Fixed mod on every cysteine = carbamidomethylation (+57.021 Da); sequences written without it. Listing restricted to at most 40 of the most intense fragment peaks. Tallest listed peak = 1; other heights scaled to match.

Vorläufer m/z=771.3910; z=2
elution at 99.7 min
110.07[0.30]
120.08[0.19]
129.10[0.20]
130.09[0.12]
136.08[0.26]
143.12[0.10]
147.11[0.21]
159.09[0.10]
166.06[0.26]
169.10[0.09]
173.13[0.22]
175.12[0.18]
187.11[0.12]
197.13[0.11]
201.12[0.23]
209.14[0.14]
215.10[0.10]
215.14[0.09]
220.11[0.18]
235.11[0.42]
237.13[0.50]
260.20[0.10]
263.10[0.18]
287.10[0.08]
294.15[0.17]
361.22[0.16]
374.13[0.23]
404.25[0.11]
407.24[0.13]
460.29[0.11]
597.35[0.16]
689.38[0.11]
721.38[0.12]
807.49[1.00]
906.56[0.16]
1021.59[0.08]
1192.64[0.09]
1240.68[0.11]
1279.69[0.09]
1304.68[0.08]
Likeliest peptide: DFSGNDVPLHVSVR, 99%
Elemental formula: C67H104N20O22 | Calculated monoisotopic mass: 1540.7634 Da | Mass error: +2.6 ppm | Share of listed intensity explained: 61% | Bonds covered: 8 of 13 | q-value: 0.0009
Marked peaks: 110.07 is immonium H, 120.08 is immonium F, 169.10 is int. VS-H2O, 175.12 is y1, 187.11 is int. VS, 197.13 is int. VP, 209.14 is int. HV-CO, 215.10 is int. DV, 235.11 is a2, 237.13 is int. HV, 263.10 is b2, 287.10 is int. GND, 361.22 is y3, 374.13 is int. SGND, 404.25 is y7 2+, 460.29 is y4, 597.35 is y5, 807.49 is y7, 906.56 is y8, 1192.64 is y11, 1279.69 is y12

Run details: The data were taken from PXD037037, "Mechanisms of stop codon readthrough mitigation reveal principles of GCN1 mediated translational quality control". The study's record names Caenorhabditis elegans and Homo sapiens. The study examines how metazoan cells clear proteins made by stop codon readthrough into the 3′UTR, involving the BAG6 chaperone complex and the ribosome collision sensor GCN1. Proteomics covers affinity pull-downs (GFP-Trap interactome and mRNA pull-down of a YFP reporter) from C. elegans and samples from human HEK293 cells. Protease for the digest: trypsin. Peptides were fragmented with HCD and the spectra were recorded on Q Exactive HF.